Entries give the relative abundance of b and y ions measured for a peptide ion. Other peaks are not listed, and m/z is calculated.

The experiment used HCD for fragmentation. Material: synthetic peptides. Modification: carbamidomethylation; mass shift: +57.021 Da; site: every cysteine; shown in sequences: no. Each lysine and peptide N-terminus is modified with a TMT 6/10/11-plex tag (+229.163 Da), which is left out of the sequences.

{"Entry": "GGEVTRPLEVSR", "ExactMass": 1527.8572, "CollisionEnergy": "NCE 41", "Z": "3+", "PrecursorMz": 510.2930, "peakList": [[700.40,1.00,"y(6)"],[473.26,0.91,"b(3)"],[584.83,0.54,"b(9)++"],[175.12,0.50,"y(1)"],[572.32,0.46,"b(4)"],[361.22,0.29,"y(3)"],[490.26,0.25,"y(4)"],[415.24,0.21,"b(6)++"],[603.35,0.21,"y(5)"],[677.88,0.18,"b(11)++"],[528.81,0.16,"y(9)++"],[673.37,0.16,"b(5)"],[520.31,0.14,"b(8)++"],[344.21,0.10,"b(2)"],[262.15,0.08,"y(2)"],[350.70,0.08,"y(6)++"],[634.36,0.07,"b(10)++"],[287.19,0.04,"b(1)"],[621.84,0.04,"y(11)++"],[428.75,0.03,"y(7)++"],[1168.65,0.03,"b(9)"],[463.77,0.02,"b(7)++"]]}

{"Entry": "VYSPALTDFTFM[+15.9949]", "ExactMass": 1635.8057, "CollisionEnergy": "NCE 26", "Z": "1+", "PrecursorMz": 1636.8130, "peakList": [[1076.58,1.00,"b(8)"],[1471.77,0.52,"b(11)"],[1324.70,0.51,"b(10)"],[1223.65,0.47,"b(9)"],[860.51,0.43,"b(6)"],[961.56,0.39,"b(7)"],[579.33,0.38,"b(3)"],[1058.49,0.32,"y(9)"],[747.42,0.27,"b(5)"],[492.30,0.17,"b(2)"],[1145.52,0.12,"y(10)"],[329.24,0.07,"b(1)"],[1308.58,0.06,"y(11)"],[313.12,0.03,"y(2)"]]}

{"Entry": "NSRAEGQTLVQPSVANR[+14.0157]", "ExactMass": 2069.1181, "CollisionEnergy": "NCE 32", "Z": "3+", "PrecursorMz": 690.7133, "peakList": [[707.39,1.00,"b(11)++"],[657.37,0.90,"y(6)"],[643.36,0.68,"b(10)++"],[593.82,0.59,"b(9)++"],[785.43,0.28,"y(7)"],[537.28,0.26,"b(8)++"],[658.38,0.26,"b(4)"],[884.49,0.20,"y(8)"],[394.22,0.18,"b(5)++"],[329.19,0.16,"y(6)++"],[189.13,0.13,"y(1)"],[560.32,0.08,"y(5)"],[374.21,0.07,"y(3)"],[486.76,0.07,"b(7)++"],[941.50,0.07,"b(16)++"],[799.43,0.06,"b(13)++"],[329.70,0.05,"b(4)++"],[1285.71,0.05,"b(10)"],[848.96,0.04,"b(14)++"],[997.58,0.04,"y(9)"],[294.18,0.03,"b(3)++"],[422.73,0.03,"b(6)++"],[473.28,0.03,"y(4)"],[1098.63,0.03,"y(10)"],[1186.64,0.03,"b(9)"],[1283.71,0.03,"y(12)"],[1413.76,0.03,"b(11)"],[303.18,0.02,"y(2)"],[393.22,0.02,"y(7)++"],[787.43,0.02,"b(5)"],[972.51,0.02,"b(7)"],[1073.55,0.02,"b(8)"],[431.25,0.01,"b(2)"],[642.36,0.01,"y(12)++"]]}

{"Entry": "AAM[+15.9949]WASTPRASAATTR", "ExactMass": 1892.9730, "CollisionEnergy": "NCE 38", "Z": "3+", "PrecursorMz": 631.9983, "peakList": [[175.12,1.00,"y(1)"],[465.76,0.78,"y(9)++"],[519.29,0.42,"y(5)"],[677.36,0.41,"y(7)"],[301.21,0.37,"b(1)"],[372.24,0.34,"b(2)"],[516.28,0.32,"y(10)++"],[688.35,0.32,"b(11)++"],[595.32,0.27,"y(12)++"],[606.32,0.26,"y(6)"],[705.36,0.18,"b(4)"],[759.39,0.16,"b(13)++"],[448.25,0.09,"y(4)"],[776.40,0.08,"b(5)"],[797.39,0.08,"y(15)++"],[276.17,0.07,"y(2)"],[559.80,0.07,"y(11)++"],[339.18,0.06,"y(7)++"],[723.87,0.06,"b(12)++"],[809.91,0.06,"b(14)++"],[377.21,0.05,"y(3)"],[863.43,0.05,"b(6)"],[860.44,0.04,"b(15)++"]]}

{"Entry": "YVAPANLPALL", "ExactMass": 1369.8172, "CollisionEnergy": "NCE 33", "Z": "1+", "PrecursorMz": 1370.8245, "peakList": [[563.34,1.00,"b(3)"],[845.47,0.78,"b(6)"],[958.56,0.58,"b(7)"],[492.30,0.54,"b(2)"],[393.23,0.32,"b(1)"],[731.43,0.19,"b(5)"],[413.28,0.16,"y(4)"],[808.49,0.08,"y(8)"],[1126.65,0.08,"b(9)"],[660.39,0.06,"b(4)"],[1239.73,0.06,"b(10)"],[245.19,0.03,"y(2)"],[526.36,0.03,"y(5)"],[879.53,0.02,"y(9)"],[1055.61,0.02,"b(8)"]]}

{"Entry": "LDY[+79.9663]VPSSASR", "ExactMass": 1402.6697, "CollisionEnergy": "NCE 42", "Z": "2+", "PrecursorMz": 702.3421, "peakList": [[458.28,1.00,"b(2)"],[175.12,0.67,"y(1)"],[701.31,0.59,"b(3)"],[800.38,0.52,"b(4)"],[604.30,0.49,"y(6)"],[343.25,0.31,"b(1)"],[420.22,0.26,"y(4)"],[262.15,0.21,"y(2)"],[333.19,0.17,"y(3)"],[946.40,0.16,"y(8)"],[703.37,0.10,"y(7)"],[1061.43,0.07,"y(9)"],[507.25,0.06,"y(5)"],[1229.57,0.05,"b(9)"],[897.43,0.02,"b(5)"],[984.46,0.02,"b(6)"]]}

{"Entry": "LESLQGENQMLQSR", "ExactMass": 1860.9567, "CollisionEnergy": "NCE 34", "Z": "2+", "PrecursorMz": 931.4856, "peakList": [[472.30,1.00,"b(2)"],[343.25,0.82,"b(1)"],[559.33,0.64,"b(3)"],[175.12,0.63,"y(1)"],[800.47,0.53,"b(5)"],[672.41,0.47,"b(4)"],[1062.50,0.37,"y(9)"],[876.44,0.32,"y(7)"],[986.54,0.28,"b(7)"],[262.15,0.21,"y(2)"],[1190.56,0.20,"y(10)"],[390.21,0.19,"y(3)"],[857.49,0.19,"b(6)"],[1228.64,0.18,"b(9)"],[634.33,0.17,"y(5)"],[503.29,0.15,"y(4)"],[1519.72,0.12,"y(13)"],[1303.64,0.10,"y(11)"],[1100.58,0.09,"b(8)"],[762.39,0.08,"y(6)"],[1359.68,0.08,"b(10)"]]}

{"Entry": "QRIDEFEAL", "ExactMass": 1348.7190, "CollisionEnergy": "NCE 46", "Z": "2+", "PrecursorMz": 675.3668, "peakList": [[371.72,1.00,"b(4)++"],[132.10,0.25,"y(1)"],[436.25,0.23,"b(5)++"],[358.23,0.20,"b(1)"],[742.44,0.20,"b(4)"],[203.14,0.08,"y(2)"],[514.33,0.08,"b(2)"],[871.48,0.07,"b(5)"],[509.78,0.05,"b(6)++"],[574.30,0.03,"b(7)++"],[627.41,0.03,"b(3)"],[1018.55,0.02,"b(6)"],[992.50,0.01,"y(8)"]]}

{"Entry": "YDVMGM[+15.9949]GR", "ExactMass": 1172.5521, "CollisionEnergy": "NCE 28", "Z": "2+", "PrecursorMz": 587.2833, "peakList": [[508.26,1.00,"b(2)"],[666.31,0.45,"y(6)"],[607.33,0.20,"b(3)"],[175.12,0.17,"y(1)"],[738.37,0.17,"b(4)"],[393.23,0.16,"b(1)"],[795.39,0.15,"b(5)"],[232.14,0.11,"y(2)"],[942.43,0.09,"b(6)"],[781.33,0.08,"y(7)"],[567.24,0.06,"y(5)"],[436.20,0.04,"y(4)"]]}

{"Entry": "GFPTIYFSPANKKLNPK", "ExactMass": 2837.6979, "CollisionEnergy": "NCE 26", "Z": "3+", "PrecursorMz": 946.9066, "peakList": [[434.26,1.00,"b(2)"],[1203.23,0.66,"y(15)++"],[473.33,0.63,"y(2)"],[376.28,0.55,"y(1)"],[849.06,0.49,"y(9)++"],[587.37,0.29,"y(3)"],[1070.13,0.29,"b(13)++"],[1183.70,0.29,"b(15)++"],[892.57,0.28,"y(10)++"],[1126.67,0.26,"b(14)++"],[1047.64,0.24,"y(12)++"],[287.19,0.20,"b(1)"],[966.11,0.20,"y(11)++"],[908.51,0.18,"b(6)"],[765.01,0.17,"y(7)++"],[700.46,0.14,"y(4)"],[891.50,0.13,"b(12)++"]]}

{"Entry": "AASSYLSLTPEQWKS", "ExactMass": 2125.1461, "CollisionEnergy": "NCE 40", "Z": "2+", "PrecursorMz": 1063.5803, "peakList": [[709.37,1.00,"b(5)"],[546.31,0.97,"b(4)"],[301.21,0.88,"b(1)"],[909.49,0.70,"b(7)"],[459.28,0.66,"b(3)"],[1003.54,0.65,"y(6)"],[372.24,0.64,"b(2)"],[822.46,0.64,"b(6)"],[463.31,0.55,"y(2)"],[649.39,0.44,"y(3)"],[777.45,0.23,"y(4)"],[1022.57,0.17,"b(8)"],[1123.62,0.17,"b(9)"],[1104.59,0.11,"y(7)"],[906.49,0.06,"y(5)"],[1304.70,0.06,"y(9)"],[1217.67,0.05,"y(8)"]]}

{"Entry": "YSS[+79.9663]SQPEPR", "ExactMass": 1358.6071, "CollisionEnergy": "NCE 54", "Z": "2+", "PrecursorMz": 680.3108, "peakList": [[272.17,1.00,"y(2)"],[175.12,0.75,"y(1)"],[393.23,0.31,"b(1)"],[480.27,0.11,"b(2)"],[498.27,0.09,"y(4)"],[626.33,0.06,"y(5)"],[713.36,0.01,"y(6)"]]}

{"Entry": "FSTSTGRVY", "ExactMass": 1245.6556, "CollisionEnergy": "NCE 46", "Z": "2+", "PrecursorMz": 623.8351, "peakList": [[377.24,1.00,"b(1)"],[464.27,0.95,"b(2)"],[565.32,0.81,"b(3)"],[652.35,0.62,"b(4)"],[182.08,0.38,"y(1)"],[810.42,0.30,"b(6)"],[753.40,0.25,"b(5)"],[870.43,0.23,"y(8)"],[281.15,0.22,"y(2)"],[494.27,0.22,"y(4)"],[783.40,0.21,"y(7)"],[483.76,0.16,"b(7)++"],[682.35,0.15,"y(6)"],[595.32,0.13,"y(5)"],[437.25,0.11,"y(3)"]]}